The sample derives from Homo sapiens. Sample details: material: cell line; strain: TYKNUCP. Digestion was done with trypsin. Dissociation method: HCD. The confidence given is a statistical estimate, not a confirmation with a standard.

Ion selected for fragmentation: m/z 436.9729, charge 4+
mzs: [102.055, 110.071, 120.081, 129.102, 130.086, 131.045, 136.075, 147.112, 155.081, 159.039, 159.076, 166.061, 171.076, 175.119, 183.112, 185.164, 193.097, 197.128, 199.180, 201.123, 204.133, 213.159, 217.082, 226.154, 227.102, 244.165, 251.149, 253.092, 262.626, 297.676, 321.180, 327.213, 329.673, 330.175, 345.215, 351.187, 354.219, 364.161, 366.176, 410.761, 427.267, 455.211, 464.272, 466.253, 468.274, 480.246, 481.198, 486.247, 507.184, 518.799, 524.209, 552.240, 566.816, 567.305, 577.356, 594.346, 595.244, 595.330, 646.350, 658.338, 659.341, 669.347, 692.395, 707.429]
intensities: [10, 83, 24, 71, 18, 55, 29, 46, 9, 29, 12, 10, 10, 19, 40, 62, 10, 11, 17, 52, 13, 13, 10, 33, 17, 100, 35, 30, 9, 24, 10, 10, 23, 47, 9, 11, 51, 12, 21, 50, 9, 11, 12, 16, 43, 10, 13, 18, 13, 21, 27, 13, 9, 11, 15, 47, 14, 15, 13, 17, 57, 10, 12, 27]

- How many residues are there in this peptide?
  Residue count: 15.

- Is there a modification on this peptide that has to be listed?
  Yes (carbamylation on the N-terminus).

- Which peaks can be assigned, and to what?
  y2 244.17, immonium H 110.07, y1-H2O 129.10, a1 131.05, y6++ 354.22, y7++ 410.76, y5 594.35, y1 147.11, y8++ 468.27, internal-LH 251.15, y2-H2O 226.15, internal-HD 253.09, b1 159.04, b4 524.21, y6 707.43, y5++ 297.68, internal-LHD 366.18, y9++ 518.80, y1-NH3 130.09, b5 595.24, internal-IGRH 464.27, y10-NH3++ 567.31, internal-GRH 351.19, internal-IGR 327.21, internal-TD 217.08, y10-H2O++ 566.82

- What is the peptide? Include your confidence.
  [Carbamyl]-DLHDANTDLIGRHPK
Confidence in the match: almost certain